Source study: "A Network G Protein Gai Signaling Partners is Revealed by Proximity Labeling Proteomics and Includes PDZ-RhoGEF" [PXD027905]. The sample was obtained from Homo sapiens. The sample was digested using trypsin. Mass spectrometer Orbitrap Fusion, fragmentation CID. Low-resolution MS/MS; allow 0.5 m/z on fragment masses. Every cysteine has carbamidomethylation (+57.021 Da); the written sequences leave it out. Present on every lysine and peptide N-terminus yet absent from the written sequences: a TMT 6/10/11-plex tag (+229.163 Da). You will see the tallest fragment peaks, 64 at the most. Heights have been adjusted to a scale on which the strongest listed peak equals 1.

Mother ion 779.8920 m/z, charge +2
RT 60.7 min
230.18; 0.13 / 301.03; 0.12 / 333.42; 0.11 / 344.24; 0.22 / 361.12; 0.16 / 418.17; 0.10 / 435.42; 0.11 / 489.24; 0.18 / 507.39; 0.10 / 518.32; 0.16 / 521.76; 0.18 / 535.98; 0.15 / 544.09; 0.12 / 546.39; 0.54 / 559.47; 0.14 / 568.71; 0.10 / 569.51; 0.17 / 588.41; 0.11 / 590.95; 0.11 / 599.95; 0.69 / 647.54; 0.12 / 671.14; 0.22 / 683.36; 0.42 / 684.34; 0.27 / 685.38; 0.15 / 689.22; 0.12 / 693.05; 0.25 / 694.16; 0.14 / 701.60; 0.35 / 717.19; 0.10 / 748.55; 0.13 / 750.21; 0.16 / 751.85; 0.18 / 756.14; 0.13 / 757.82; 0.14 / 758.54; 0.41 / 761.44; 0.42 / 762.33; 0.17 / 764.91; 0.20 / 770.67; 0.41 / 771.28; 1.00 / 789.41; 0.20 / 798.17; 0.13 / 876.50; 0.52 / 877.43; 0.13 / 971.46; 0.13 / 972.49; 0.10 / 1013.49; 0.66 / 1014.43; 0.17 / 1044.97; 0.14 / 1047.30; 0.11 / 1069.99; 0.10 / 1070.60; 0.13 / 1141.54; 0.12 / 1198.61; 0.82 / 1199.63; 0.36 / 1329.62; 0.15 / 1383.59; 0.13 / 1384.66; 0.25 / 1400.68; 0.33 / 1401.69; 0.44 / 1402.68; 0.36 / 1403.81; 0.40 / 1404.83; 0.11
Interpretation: MGQHSSNVQWR
Posterior probability: 99%
Could also be: none
PTMs: only the fixed ones; Monoisotopic mass: 1557.7673 Da; Precursor error: +1.4 ppm; Intensity explained: 51%; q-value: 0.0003; Taxon: Homo sapiens; Order not fixed by the main ion series: S6-N7, Q9-W10
Annotated peaks: 344.24 [y2-NH3] | 361.12 [y2 or b1] | 418.17 [b2] | 489.24 [y3] | 507.39 [y8++] | 518.32 [a3] | 535.98 [b8++] | 546.39 [b3] | 588.41 [y4] | 599.95 [y10++ or b9++] | 683.36 [b4] | 693.05 [b10++] | 771.28 [parent-H2O++] | 789.41 [y6] | 876.50 [y7] | 877.43 [y7 isotope] | 971.46 [b7] | 972.49 [b7 isotope] | 1013.49 [y8] | 1014.43 [y8 isotope] | 1070.60 [b8] | 1141.54 [y9] | 1198.61 [y10] | 1199.63 [y10 isotope] | 1384.66 [b10]